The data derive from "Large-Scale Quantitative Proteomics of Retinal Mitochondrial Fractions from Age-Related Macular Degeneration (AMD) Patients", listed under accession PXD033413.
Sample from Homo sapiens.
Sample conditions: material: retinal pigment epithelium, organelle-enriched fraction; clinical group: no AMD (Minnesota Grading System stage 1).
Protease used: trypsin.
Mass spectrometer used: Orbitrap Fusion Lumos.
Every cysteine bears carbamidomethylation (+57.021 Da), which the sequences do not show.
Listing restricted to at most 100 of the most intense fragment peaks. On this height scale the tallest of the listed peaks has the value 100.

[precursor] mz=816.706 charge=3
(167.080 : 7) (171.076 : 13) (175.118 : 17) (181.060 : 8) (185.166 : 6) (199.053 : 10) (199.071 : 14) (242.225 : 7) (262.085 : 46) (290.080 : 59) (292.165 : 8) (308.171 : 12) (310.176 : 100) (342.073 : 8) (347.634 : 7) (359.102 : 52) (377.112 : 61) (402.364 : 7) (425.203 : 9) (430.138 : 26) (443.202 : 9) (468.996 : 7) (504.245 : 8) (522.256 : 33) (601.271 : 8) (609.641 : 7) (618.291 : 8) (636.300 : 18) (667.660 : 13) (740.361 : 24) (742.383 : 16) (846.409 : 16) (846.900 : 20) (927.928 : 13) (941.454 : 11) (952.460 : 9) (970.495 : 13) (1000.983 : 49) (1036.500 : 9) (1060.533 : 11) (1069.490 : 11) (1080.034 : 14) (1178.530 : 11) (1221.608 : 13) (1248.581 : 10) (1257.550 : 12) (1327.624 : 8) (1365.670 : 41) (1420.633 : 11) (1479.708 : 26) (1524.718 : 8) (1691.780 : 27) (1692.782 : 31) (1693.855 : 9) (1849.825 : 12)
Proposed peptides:
1. CESAPGCGVWQRPVIDNPN[+0.9840]YK | very likely, 90%
PTMs: deamidation on N19; Chemical formula: C105H158N30O34S2; Monoisotopic mass: 2447.0998 Da; Share of listed intensity explained: 50%; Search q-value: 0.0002; Organism: Homo sapiens
Peak assignments: a_2 = 262.085 | b_2 = 290.080 | y_2-18 = 292.165 | y_2 = 310.176 | b_3-18 = 359.102 | b_3 = 377.112 | y_3 = 425.203 | b_4-18 = 430.138 | y_4-18 = 504.245 | y_4 = 522.256 | y_5 = 636.300 | y_7-18 = 846.409 | y_16^2 = 952.460 | y_17^2 = 1000.983 | y_18^2 = 1036.500 | y_9 = 1060.533